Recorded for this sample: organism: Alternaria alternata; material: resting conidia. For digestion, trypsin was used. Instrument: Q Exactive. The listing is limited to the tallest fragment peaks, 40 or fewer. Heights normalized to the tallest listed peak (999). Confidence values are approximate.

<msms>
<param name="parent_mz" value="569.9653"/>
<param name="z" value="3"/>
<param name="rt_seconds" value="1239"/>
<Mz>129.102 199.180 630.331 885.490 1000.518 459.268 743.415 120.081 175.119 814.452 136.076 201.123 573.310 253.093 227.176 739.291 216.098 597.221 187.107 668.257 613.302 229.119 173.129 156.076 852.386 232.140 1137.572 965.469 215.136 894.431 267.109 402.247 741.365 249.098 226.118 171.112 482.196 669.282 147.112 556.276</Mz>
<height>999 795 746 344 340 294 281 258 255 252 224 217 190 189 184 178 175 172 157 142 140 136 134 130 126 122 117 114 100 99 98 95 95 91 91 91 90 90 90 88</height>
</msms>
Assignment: IISQEHDAALGNGGLGR
Match probability: 99%
Modified residues: none
Error: +2.4 ppm
Explained intensity: 65%
Backbone bonds with an ion: 12 of 16
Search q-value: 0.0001
Neutral mass: 1706.874 Da
Cleavage: one end was not made by the enzyme
Residues the ladder does not order: S3-E5, G14-L15
Marked peaks: int. LG 171.11, int. IS-CO 173.13, y1 175.12, a2 199.18, int. IS 201.12, int. SQ 216.10, b2 227.18, y2 232.14, int. EH-H2O 249.10, int. HD 253.09, int. EH 267.11, y4 402.25, y5 459.27, int. SQEH 482.20, y6 573.31, y7-NH3 613.30, y7 630.33, y15(2+) 741.37, y8 743.42, y9 814.45, y10 885.49, b8 894.43, b9 965.47, y11 1000.52, y12 1137.57